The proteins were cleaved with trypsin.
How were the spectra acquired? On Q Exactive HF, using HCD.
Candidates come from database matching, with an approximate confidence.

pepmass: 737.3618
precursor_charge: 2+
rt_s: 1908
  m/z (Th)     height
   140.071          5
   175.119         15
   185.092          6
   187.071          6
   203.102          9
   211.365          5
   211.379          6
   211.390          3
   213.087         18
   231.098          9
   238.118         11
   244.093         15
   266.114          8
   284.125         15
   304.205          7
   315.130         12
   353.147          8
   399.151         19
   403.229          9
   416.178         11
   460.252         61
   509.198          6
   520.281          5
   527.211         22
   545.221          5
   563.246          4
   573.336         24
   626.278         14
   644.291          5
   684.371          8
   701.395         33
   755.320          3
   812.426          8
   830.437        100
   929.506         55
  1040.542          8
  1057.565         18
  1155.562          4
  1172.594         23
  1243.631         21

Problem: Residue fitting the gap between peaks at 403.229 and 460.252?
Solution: Subtraction gives 57.023, which matches the residue mass of glycine (G) (57.021).

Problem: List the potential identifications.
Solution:
1. ETADQVEQIGVER, 0.99

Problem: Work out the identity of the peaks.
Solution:
* 830.437 = y7
* 460.252 = y4
* 929.506 = y8
* 701.395 = y6
* 573.336 = y5
* 1172.594 = y10
* 527.211 = b5-H2O
* 1243.631 = y11
* 399.151 = b4-H2O
* 213.087 = b2-H2O
* 1057.565 = y9
* 284.125 = b3-H2O
* 175.119 = y1
* 244.093 = internal-DQ
* 626.278 = b6-H2O
* 315.130 = internal-ADQ
* 416.178 = internal-TADQ
* 231.098 = b2
* 203.102 = a2
* 403.229 = y3
* 1040.542 = y9-NH3
* 684.371 = y6-NH3
* 812.426 = y7-H2O
* 187.071 = internal-AD
* 545.221 = b5
* 520.281 = y9-H2O²⁺
* 644.291 = b6
* 1155.562 = y10-NH3
* 755.320 = b7-H2O